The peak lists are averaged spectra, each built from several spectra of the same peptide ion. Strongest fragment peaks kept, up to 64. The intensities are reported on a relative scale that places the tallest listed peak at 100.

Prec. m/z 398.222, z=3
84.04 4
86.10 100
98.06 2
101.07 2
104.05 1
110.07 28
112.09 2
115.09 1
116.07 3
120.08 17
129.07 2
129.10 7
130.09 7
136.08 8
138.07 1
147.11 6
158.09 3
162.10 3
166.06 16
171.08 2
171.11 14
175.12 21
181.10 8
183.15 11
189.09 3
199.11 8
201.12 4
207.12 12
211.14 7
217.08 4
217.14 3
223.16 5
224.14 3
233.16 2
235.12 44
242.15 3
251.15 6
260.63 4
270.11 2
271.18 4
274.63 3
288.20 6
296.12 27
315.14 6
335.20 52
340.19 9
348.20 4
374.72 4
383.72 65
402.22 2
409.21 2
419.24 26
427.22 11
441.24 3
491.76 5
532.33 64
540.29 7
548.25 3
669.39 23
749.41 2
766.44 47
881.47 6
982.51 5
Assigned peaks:
| m/z | ion |
|---|---|
| 175.12 | y1+ +R |
| 288.20 | y2+ +L |
| 419.24 | y3+ +M |
| 532.33 | y4+ +L |
| 669.39 | y5+ +H |
| 335.20 | y5++ |
| 766.44 | y6+ +P |
| 383.72 | y6++ |
| 881.47 | y7+ +D |
| 441.24 | y7++ |
| 982.51 | y8+ +T |
| 491.76 | y8++ |
| 540.29 | y9++ +P |
| 211.14 | b2+ +LP |
| 427.22 | b4+ +TD |
| 158.09 | y1-NH3+ |
| 271.18 | y2-NH3+ |
| 402.22 | y3-NH3+ |
| 749.41 | y6-NH3+ |
| 409.21 | b4-H2O+ |
| 183.15 | a2+ |
| 171.11 | PT-CO internal |
| 181.10 | PT-H2O internal |
| 189.09 | TD-CO internal |
| 199.11 | PT internal |
| 207.12 | PH-CO internal |
| 217.08 | TD internal |
| 223.16 | HL-CO internal |
| 235.12 | PH internal |
| 251.15 | HL internal |
| 348.20 | PHL internal |
| 548.25 | PTDPH internal |
| 86.10 | immonium L/I |
| 104.05 | immonium M |
| 110.07 | immonium H |
| 112.09 | immonium R-NH3 |
Candidates:
- LPTDPHLMLR (confident)
Modifications: none; Chemical formula: C53H89N15O14S; Matched intensity: 80%; Backbone bonds with an ion: 9 of 9; Source protein: Protein SopA (sopA, P62556); Residues the ladder does not order: none

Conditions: Taxon: Escherichia coli. The peptide ions were fragmented by HCD.